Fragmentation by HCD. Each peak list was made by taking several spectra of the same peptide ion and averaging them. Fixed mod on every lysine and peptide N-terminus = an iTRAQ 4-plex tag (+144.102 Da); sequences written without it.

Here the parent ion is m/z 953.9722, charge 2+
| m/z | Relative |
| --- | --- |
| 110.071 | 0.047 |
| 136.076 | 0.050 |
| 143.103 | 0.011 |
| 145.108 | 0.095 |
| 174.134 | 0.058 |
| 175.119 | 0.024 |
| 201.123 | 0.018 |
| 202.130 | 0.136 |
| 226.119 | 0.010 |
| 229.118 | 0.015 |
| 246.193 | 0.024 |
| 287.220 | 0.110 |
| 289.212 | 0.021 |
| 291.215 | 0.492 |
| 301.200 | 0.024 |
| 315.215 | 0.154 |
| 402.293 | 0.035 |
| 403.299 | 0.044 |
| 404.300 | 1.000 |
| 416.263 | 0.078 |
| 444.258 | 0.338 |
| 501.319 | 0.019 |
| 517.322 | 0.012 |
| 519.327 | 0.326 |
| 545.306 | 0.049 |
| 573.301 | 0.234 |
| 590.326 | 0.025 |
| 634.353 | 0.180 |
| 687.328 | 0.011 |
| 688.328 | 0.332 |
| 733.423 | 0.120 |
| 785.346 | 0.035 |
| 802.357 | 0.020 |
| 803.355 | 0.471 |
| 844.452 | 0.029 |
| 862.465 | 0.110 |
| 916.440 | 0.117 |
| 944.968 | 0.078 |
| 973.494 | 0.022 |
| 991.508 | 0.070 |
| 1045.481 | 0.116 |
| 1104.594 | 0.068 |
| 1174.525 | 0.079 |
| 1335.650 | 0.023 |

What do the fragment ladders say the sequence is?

A precursor at m/z 953.9722 with charge 2+ means a neutral mass of 1905.930 Da.

y ions, from the C-terminus, starting at water plus a proton (19.018):
y1 291.215: +272.197 = K(+144.10)
y2 404.300: +113.085 = L/I
y3 519.327: +115.027 = D
y4 634.353: +115.026 = D
y5 733.423: +99.070 = V
y6 862.465: +129.042 = E
y7 991.508: +129.043 = E
y8 1104.594: +113.086 = L/I
How far from the last y ion to MH+? 802.34 = an unassigned stretch

Stepping through the b ions from the N-terminus, beginning from a proton (1.007):
b1 202.130: +201.123 = G with the terminal +144.10
b2 315.215: +113.085 = L/I
b3 444.258: +129.043 = E
b4 573.301: +129.043 = E
b5 688.328: +115.027 = D
b6 803.355: +115.027 = D
b7 916.440: +113.085 = L/I
b8 1045.481: +129.041 = E
b9 1174.525: +129.044 = E

The matched peptide is GLEEDDLEEVDDLK, calculated mass 1905.930 Da. Caveat: nothing in these steps tells L from I.

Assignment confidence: 99%
Explained peaks:
  145.108 cleaved tag
  174.134 a1
  201.123 internal DL-CO
  202.130 b1
  229.118 internal DL
  287.220 a2
  291.215 y1
  315.215 b2
  404.300 y2
  416.263 a3
  444.258 b3
  501.319 y3-H2O
  519.327 y3
  545.306 a4
  573.301 b4
  634.353 y4
  688.328 b5
  733.423 y5
  785.346 b6-H2O
  803.355 b6
  844.452 y6-H2O
  862.465 y6
  916.440 b7
  944.968 p-H2O 2+
  973.494 y7-H2O
  991.508 y7
  1045.481 b8
  1104.594 y8
  1174.525 b9